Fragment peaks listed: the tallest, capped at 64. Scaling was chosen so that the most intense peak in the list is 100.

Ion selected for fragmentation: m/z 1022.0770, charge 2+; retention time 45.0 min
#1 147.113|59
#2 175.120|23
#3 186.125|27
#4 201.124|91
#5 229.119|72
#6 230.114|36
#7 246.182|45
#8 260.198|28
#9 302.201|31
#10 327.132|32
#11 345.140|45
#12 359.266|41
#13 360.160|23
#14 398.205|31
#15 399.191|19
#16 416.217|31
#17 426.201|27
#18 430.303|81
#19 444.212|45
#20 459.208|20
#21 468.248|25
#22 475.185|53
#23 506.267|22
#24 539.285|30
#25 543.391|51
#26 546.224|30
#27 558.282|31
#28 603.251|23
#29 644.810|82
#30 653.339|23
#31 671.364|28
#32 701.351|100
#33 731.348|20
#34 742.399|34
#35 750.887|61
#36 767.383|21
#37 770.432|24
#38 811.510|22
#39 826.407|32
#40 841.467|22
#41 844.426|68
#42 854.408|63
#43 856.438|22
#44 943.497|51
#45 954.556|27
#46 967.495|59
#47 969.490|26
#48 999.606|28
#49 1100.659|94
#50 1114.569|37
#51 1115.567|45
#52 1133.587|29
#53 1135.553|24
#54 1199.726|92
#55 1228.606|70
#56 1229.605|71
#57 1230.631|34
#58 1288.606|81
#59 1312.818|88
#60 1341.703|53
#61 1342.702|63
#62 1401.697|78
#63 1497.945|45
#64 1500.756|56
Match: DIMDAGKLVTDELVIALVK (near certain)
Molecular formula: C91H159N21O29S | Calculated monoisotopic mass: 2042.1333 Da | Error: +3.0 ppm | Share of listed intensity explained: 56% | Bond coverage: 16 of 18 | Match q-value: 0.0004 | Order not fixed by the main ion series: D1-I2, D11-E12
Peak labels:
mz,ion
701.351,b(13)++
1100.659,y(10)
1199.726,y(11)
201.124,a(2)
1312.818,y(12)
644.810,b(12)++
1288.606,b(12)
430.303,y(4)
1401.697,b(13)
229.119,b(2)
844.426,b(8)
750.887,b(14)++
147.113,y(1)
1500.756,b(14)
475.185,b(4)
543.391,y(5)
943.497,b(9)
1497.945,y(14)
246.182,y(2)
359.266,y(3)
826.407,b(8)-H2O
546.224,b(5)
999.606,y(9)
186.125,int(GK)
603.251,b(6)
360.160,b(3)
731.348,b(7)
459.208,int(TDEL)

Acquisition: The digest was prepared with trypsin. Data were collected with HCD fragmentation on Q Exactive HF.